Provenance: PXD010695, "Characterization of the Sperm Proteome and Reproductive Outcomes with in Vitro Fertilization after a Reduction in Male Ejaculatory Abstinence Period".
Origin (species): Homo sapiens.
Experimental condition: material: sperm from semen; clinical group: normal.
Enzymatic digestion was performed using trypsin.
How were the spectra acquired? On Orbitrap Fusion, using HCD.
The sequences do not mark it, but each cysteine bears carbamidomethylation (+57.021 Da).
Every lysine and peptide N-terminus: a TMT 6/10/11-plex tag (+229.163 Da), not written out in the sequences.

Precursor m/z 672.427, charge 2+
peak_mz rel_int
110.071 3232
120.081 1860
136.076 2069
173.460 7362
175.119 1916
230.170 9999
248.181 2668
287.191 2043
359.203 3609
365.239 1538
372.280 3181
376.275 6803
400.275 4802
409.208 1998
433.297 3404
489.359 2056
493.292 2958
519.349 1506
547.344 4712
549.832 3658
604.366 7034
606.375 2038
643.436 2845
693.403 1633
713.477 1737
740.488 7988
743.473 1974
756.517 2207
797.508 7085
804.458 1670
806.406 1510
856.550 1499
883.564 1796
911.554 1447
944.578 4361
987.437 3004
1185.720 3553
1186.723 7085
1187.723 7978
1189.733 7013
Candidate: GLFGPPIGK 0.99
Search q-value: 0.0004 | Measured neutral mass: 1342.839 Da
Marked peaks:
| m/z | ion |
|---|---|
| 230.17 | intact tag |
| 740.49 | y5 |
| 797.51 | y6 |
| 604.37 | b4 |
| 376.28 | y1 |
| 400.28 | b2 |
| 547.34 | b3 |
| 944.58 | y7 |
| 433.30 | y2 |
| 372.28 | a2 |
| 643.44 | y4 |
| 287.19 | b1 |
| 120.08 | immonium F |
| 883.56 | a7 |
| 519.35 | a3 |
| 911.55 | b7 |